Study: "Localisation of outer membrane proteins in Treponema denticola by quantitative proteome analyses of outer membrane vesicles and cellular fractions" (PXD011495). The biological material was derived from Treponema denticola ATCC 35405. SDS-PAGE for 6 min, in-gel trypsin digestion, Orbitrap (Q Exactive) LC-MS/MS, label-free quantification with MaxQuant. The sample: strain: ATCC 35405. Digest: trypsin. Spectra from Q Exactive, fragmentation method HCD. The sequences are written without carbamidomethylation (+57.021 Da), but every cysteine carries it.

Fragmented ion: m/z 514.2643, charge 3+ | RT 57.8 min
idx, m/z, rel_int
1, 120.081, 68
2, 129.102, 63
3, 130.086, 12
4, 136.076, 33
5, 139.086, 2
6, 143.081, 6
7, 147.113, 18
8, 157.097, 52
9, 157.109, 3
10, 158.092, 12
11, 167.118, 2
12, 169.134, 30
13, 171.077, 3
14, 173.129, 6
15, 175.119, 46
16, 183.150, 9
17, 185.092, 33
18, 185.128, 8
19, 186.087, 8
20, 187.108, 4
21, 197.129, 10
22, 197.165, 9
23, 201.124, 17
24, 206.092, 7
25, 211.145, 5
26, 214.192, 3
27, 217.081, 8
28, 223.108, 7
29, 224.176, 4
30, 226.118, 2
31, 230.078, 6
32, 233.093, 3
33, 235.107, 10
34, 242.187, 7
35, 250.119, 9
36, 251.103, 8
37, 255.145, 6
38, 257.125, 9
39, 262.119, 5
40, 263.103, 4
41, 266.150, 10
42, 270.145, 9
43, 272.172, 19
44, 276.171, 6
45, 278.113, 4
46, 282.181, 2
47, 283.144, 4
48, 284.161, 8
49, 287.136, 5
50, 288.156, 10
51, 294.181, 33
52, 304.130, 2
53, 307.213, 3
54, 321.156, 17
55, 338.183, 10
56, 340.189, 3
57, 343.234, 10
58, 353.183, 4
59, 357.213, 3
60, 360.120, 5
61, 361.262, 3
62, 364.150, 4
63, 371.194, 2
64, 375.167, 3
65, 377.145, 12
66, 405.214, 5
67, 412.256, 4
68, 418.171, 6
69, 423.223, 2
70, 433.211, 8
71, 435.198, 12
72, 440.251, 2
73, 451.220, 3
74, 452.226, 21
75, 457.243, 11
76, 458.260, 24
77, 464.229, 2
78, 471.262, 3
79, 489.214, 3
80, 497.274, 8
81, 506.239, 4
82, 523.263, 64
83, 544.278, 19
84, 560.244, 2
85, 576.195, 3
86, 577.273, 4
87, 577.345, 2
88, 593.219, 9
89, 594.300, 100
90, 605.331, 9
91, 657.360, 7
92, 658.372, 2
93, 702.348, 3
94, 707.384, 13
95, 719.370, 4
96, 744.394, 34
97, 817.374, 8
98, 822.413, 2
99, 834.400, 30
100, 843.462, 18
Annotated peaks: y1 (175.119), y2 (338.183), y3 (452.226), y4 (523.263), y5 (594.300), y6 (707.384), y7 (822.413), b2 (242.187), b3 (343.234), b4 (458.260), b5 (605.331), b6 (719.370), b7 (834.400), y1-H2O (157.109), y1-NH3 (158.092), y2-NH3 (321.156), y3-NH3 (435.198), y4-NH3 (506.239), y5-NH3 (577.273), b2-H2O (224.176), b4-H2O (440.251), b6-NH3 (702.348), b7-NH3 (817.374), a2 (214.192), int(AA) (143.081), int(LA) (185.128), int(AN) (186.087), int(TD) (217.081), int(ND) (230.078), int(DF-CO) (235.107), int(NY-CO) (250.119), int(AAN) (257.125), int(FN) (262.119), int(DF) (263.103), int(NY) (278.113), int(TDF) (364.150), int(DLAA) (371.194), int(DFN) (377.145), Imm-F (120.081), Imm-Y (136.076)
Peptide: KITDFNDLAANYR
P(correct): 99%
Modifications: none
Calculated monoisotopic mass: 1539.7682 Da
Precursor mass error: +1.9 ppm
Explained intensity: 51%
From protein: Cytoplasmic filament protein A (cfpA, Q73PF7)
Measured neutral mass: 1539.771 Da
Cleavage: one end was not made by the enzyme
Stretches of unproven order: K1-I2